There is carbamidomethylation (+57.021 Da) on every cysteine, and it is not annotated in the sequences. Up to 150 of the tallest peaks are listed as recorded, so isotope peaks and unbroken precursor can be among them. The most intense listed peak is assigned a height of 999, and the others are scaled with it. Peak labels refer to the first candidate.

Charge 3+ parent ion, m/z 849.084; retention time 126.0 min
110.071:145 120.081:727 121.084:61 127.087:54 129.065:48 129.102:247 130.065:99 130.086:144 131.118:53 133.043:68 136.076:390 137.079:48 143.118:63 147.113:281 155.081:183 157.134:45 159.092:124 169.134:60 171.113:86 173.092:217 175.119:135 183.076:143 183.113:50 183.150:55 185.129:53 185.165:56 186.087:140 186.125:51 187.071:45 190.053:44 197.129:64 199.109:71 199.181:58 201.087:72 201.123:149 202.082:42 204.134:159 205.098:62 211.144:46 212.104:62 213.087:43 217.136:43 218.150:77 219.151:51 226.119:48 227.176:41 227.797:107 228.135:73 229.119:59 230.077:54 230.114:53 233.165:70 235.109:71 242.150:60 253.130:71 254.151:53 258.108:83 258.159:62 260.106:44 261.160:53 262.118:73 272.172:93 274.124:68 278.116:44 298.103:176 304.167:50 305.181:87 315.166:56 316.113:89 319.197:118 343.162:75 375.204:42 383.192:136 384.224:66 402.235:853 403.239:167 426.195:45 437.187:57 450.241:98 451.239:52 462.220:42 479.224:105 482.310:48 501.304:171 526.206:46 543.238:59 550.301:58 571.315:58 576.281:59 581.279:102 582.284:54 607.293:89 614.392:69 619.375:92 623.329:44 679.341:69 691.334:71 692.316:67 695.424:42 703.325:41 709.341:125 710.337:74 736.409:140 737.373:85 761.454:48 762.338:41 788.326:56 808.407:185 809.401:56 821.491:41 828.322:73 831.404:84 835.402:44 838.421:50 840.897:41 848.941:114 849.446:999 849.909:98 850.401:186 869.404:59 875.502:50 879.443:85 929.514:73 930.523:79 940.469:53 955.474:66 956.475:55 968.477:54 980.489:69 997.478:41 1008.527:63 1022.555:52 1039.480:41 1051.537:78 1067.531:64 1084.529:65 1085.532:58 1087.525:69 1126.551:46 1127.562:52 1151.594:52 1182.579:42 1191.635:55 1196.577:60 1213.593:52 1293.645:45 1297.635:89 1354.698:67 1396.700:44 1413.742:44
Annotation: 402.235 [y4] | 120.081 [imm. F] | 147.113 [y1] | 129.102 [y1-H2O] | 501.304 [y5] | 403.239 [y4 13C] | 204.134 [y2] | 130.086 [y1-NH3] | 186.087 [b2] | 159.092 [imm. W] | 305.181 [y3] | 228.135 [int(GGL)] | 614.392 [y6] | 384.224 [y4-H2O] | 212.104 [int(PGG)] | 121.084 [imm. F 13C] | 242.150 [y5-H2O(2+)] | 543.238 [b5] | 550.301 [int(PPGGLQ)] | 582.284 [int(PGGLQE)] | 1022.555 [y9] | 1151.594 [y10] | 186.125 [y2-H2O] | 875.502 [y8] | 761.454 [y7] | 526.206 [b5-NH3] | 375.204 [int(NFI)]
Plausible peptides: {"GQGNWNMGPPGGLQEFNFIVPTGK": "90%"}
Modified residues: none | Calculated monoisotopic mass: 2544.2220 Da | Intensity explained: 28% | Bond coverage: 12 of 23 | Taxon: Mus musculus | Neutral mass: 2544.230 Da

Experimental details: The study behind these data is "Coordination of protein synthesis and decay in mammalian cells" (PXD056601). The sample was obtained from Mus musculus. Peptides were generated by digestion with trypsin. Instrument: Orbitrap Exploris 480 (fragmentation by HCD).